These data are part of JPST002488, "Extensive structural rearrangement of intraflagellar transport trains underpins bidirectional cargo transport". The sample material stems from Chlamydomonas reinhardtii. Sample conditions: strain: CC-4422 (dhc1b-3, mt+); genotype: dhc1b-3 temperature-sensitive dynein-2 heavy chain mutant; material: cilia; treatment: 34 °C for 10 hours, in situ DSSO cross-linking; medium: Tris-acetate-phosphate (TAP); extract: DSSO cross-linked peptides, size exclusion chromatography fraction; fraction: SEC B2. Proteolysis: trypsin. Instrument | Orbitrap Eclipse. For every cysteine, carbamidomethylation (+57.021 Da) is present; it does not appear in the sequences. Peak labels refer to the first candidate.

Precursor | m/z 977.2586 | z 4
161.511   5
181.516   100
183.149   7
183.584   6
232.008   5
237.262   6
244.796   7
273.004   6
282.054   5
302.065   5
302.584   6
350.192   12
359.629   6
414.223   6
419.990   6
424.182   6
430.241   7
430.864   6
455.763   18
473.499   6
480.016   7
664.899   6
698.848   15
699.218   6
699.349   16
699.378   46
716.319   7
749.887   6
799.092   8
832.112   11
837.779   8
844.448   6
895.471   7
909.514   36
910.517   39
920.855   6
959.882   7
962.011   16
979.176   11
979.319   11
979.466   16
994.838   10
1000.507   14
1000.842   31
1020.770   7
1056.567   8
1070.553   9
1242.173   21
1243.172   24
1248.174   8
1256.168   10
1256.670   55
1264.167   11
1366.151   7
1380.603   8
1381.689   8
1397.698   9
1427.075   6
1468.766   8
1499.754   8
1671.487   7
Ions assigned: 430.241 [y4] | 699.378 [y7 +PAT] | 350.192 [y7++] | 909.514 [y9 +PL] | 698.848 [y14++] | 716.319 [b6] | 1056.567 [b9 +LKV] | 1468.766 [b13] | 699.349 [y14++ isotope] | 910.517 [y9 isotope]
Sequence: TLDDRDLKVPISDIMRPGSSLTVPGEGM(+15.99)PLPATPSAR
Conf.: 45%
Alternatives: TLDDRDLKVPISDIM(+15.99)RPGSSLTVPGEGMPLPATPSAR (confidence 15%); something unlisted (confidence 40%)
Measured neutral mass: 3905.005 Da